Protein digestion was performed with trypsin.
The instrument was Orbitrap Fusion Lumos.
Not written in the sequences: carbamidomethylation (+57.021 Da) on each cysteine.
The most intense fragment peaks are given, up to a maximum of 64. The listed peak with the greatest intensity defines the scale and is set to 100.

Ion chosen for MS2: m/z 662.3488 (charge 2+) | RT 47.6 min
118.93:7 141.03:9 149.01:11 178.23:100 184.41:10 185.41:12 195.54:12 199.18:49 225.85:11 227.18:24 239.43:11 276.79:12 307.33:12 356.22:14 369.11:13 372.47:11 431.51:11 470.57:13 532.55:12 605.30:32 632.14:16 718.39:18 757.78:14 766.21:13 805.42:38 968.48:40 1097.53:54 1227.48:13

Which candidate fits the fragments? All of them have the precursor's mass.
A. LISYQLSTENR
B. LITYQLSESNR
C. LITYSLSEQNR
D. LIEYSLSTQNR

Choice D, LIEYSLSTQNR. Tally of matched b and y ions: 2 for A, 2 for B, 2 for C and 7 for D.

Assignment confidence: firm
Peak identities:
  605.30 y5
  718.39 y6
  805.42 y7
  968.48 y8
  1097.53 y9
  227.18 b2
  356.22 b3
  199.18 a2